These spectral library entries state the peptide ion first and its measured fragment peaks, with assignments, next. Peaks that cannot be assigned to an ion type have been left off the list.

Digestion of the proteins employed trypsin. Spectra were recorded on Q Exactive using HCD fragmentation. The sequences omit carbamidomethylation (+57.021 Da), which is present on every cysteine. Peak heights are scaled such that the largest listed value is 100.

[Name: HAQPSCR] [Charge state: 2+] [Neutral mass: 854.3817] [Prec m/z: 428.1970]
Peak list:
60.045; 3 <immonium S>
70.066; 20 <immonium P>
84.045; 21 <immonium Q-NH3>
101.072; 16 <immonium Q>
110.072; 100 <immonium H>
112.087; 7 <immonium R-NH3>
158.093; 7 <y1-NH3>
175.119; 31 <y1>
181.109; 24 <a2>
209.104; 61 <b2>
252.121; 6 <b5-H2O^2+>
319.151; 26 <b3-H2O>
337.160; 7 <b3>
419.189; 3 <precursor-H2O^2+>
422.184; 3 <y3>
503.235; 5 <b5-H2O>
519.234; 39 <y4>
629.283; 3 <y5-H2O>
630.266; 6 <y5-NH3>
647.293; 32 <y5>
718.331; 29 <y6>
Est. probability: 99%

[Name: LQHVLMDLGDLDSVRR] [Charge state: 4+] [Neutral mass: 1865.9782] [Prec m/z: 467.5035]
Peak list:
143.118; 7 <internal LG-CO>
171.113; 3 <internal LG>
175.119; 20 <y1>
201.124; 18 <internal DL-CO>
209.140; 4 <internal HV-CO>
229.118; 8 <internal DL>
237.135; 7 <internal HV>
247.075; 5 <internal MD>
259.164; 26 <y4^2+>
286.140; 3 <internal DLG>
296.185; 3 <b5^2+>
316.677; 3 <y5^2+>
350.219; 3 <internal HVL>
365.193; 3 <internal QHV>
373.220; 49 <y6^2+>
379.209; 22 <b3>
401.168; 3 <internal DLGD>
419.218; 6 <b7^2+>
430.734; 11 <y7^2+>
459.244; 100 <y8^2+>
478.278; 22 <b4>
500.292; 7 <y4-NH3>
515.786; 60 <y9^2+>
517.324; 7 <y4>
563.368; 3 <a5>
564.294; 4 <y10-H2O^2+>
564.793; 4 <y10-H2O^2+ iso1>
573.299; 55 <y10^2+>
591.362; 23 <b5>
609.323; 6 <b11-H2O^2+>
615.321; 6 <y5-NH3>
629.815; 4 <y11-H2O^2+>
632.342; 2 <y5>
638.819; 23 <y11^2+>
695.361; 5 <y12^2+>
695.861; 5 <y12^2+ iso1>
722.399; 5 <b6>
744.898; 5 <y13^2+>
837.430; 15 <b7>
900.453; 3 <y8-NH3>
Est. probability: 99%